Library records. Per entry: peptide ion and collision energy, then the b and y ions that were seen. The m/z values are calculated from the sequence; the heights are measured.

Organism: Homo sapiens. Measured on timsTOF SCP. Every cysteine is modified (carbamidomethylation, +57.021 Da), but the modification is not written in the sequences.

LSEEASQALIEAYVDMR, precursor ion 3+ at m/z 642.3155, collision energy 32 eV
306.1594 ... 526 = y2;
498.7446 ... 999 = y8++;
520.2548 ... 232 = y4;
683.3181 ... 553 = y5;
754.3552 ... 419 = y6;
798.3903 ... 669 = y14++;
816.3734 ... 526 = b8;
883.3978 ... 490 = y7;
929.4575 ... 241 = b9;
996.4819 ... 303 = y8;
1109.5659 ... 419 = y9

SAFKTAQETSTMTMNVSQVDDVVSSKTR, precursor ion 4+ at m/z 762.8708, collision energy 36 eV
175.1190 ... 144 = y1;
339.2007 ... 687 = y6++;
367.6952 ... 639 = b7++;
404.2616 ... 400 = y3;
434.2398 ... 208 = b4;
482.7404 ... 983 = b9++;
491.2936 ... 519 = y4;
503.7618 ... 72 = y9++;
553.2960 ... 280 = y10++;
578.3256 ... 400 = y5;
606.3246 ... 431 = b6;
617.3253 ... 296 = y11++;
660.8413 ... 711 = y12++;
677.3940 ... 464 = y6;
692.8243 ... 416 = b13++;
710.3755 ... 344 = y13++;
734.3832 ... 352 = b7;
758.3445 ... 72 = b14++;
767.3970 ... 392 = y14++;
776.4625 ... 296 = y7;
832.9172 ... 647 = y15++;
863.4258 ... 512 = b8;
883.4411 ... 999 = y16++;
891.4894 ... 519 = y8;
964.4734 ... 360 = b9;
1006.5164 ... 488 = y9;
1043.0012 ... 336 = y19++;
1105.5848 ... 440 = y10;
1152.5531 ... 416 = b11;
1320.6754 ... 80 = y12

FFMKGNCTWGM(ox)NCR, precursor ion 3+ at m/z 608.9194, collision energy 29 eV
295.1441 ... 399 = b2;
327.1283 ... 359 = y5++;
335.1496 ... 118 = y2;
420.1680 ... 399 = y6++;
443.1909 ... 999 = b7++;
449.1925 ... 825 = y3;
470.6918 ... 427 = y7++;
493.7148 ... 449 = b8++;
596.2279 ... 225 = y4;
611.3010 ... 421 = b5;
636.2394 ... 135 = y10++;
653.2494 ... 791 = y5;
700.2868 ... 225 = y11++;
725.3439 ... 326 = b6;
765.8071 ... 410 = y12++;
839.3287 ... 657 = y6;
839.3413 ... 140 = y13++;
885.3746 ... 241 = b7

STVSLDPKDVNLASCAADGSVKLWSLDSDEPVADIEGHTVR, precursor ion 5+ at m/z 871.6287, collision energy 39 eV
288.1554 ... 529 = b3;
375.1874 ... 480 = b4;
375.2350 ... 715 = y3;
406.2247 ... 519 = y7++;
488.2715 ... 735 = b5;
499.2567 ... 989 = y9++;
512.2939 ... 411 = y4;
521.7744 ... 999 = b10++;
548.7909 ... 881 = y10++;
569.3154 ... 696 = y5;
578.7958 ... 627 = b11++;
597.3173 ... 901 = y11++;
603.2985 ... 313 = b6;
635.3379 ... 617 = b12++;
661.8386 ... 783 = y12++;
670.8564 ... 382 = b13++;
698.3580 ... 979 = y6;
700.3512 ... 431 = b7;
719.3521 ... 627 = y13++;
762.8681 ... 920 = y14++;
811.4421 ... 578 = y7;
820.3815 ... 470 = y15++;
865.4249 ... 470 = b17++;
876.9236 ... 598 = y16++;
926.4690 ... 548 = y8;
943.4731 ... 490 = b9;
997.5062 ... 441 = y9;
1042.5415 ... 431 = b10;
1070.0212 ... 392 = y19++;
1096.5746 ... 490 = y10;
1134.0687 ... 382 = y20++;
1156.5845 ... 490 = b11;
1193.6273 ... 235 = y11;
1322.6699 ... 382 = y12

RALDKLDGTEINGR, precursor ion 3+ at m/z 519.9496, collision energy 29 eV
228.1455 ... 294 = b2;
292.6794 ... 480 = b5++;
341.2296 ... 212 = b3;
345.1825 ... 234 = y6++;
346.1833 ... 208 = y3;
349.2214 ... 260 = b6++;
406.7349 ... 519 = b7++;
456.2565 ... 623 = b4;
459.2674 ... 675 = y4;
487.7487 ... 272 = y9++;
550.2908 ... 151 = b10++;
551.7962 ... 402 = y10++;
584.3515 ... 999 = b5;
588.3100 ... 208 = y5;
606.8328 ... 208 = b11++;
609.3097 ... 221 = y11++;
689.3577 ... 234 = y6;
692.3650 ... 363 = b13++;
697.4355 ... 234 = b6;
746.3792 ... 510 = y7;
812.4625 ... 104 = b7;
861.4061 ... 307 = y8;
974.4902 ... 125 = y9;
1099.5742 ... 39 = b10